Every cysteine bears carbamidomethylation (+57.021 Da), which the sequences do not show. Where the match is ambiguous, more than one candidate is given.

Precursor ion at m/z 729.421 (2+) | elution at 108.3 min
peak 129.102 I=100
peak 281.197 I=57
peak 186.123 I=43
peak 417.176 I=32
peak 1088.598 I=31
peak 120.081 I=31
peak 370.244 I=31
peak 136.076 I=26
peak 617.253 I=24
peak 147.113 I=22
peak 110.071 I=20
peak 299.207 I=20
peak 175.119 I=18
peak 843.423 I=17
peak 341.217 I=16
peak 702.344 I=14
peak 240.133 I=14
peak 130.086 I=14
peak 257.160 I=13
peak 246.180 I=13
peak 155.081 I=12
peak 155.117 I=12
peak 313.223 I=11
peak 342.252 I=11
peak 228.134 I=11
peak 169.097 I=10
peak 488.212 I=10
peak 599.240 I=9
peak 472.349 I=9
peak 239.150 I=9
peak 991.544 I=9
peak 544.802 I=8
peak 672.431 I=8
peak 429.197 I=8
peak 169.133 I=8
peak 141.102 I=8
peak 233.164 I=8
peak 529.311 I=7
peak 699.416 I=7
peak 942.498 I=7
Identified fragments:
imm. F: 120.081
y1-H2O+: 129.102
y1-NH3+: 130.086
y1+: 147.113
internal PG: 155.081
b2-NH3+: 169.097
b2+: 186.123
y2+: 246.180
b3-H2O+: 281.197
b3+: 299.207
internal KLA: 313.223
a4+: 342.252
b4+: 370.244
internal PGFD: 417.176
internal DAEL: 429.197
y4+: 472.349
internal PGFDA: 488.212
y10++: 544.802
internal PGFDAE: 617.253
y6+: 672.431
y9+: 991.544
y10+: 1088.598
Hits:
* GKLAPGFDAELIVK (99%)
PTMs: none | Calculated mass: 1456.8290 Da | Matched intensity: 70% | Bonds covered: 8 of 13 | Residues whose order the peaks leave open: G1-K2, G6-D8, A9-E10

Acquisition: Species sampled: Homo sapiens. The sample: material: primary fibroblasts; treatment: untreated control; extract: cytoplasmic fraction; method: LC-MS/MS data-dependent, Q Exactive, label-free. The sample was digested using trypsin. Fragmented using HCD.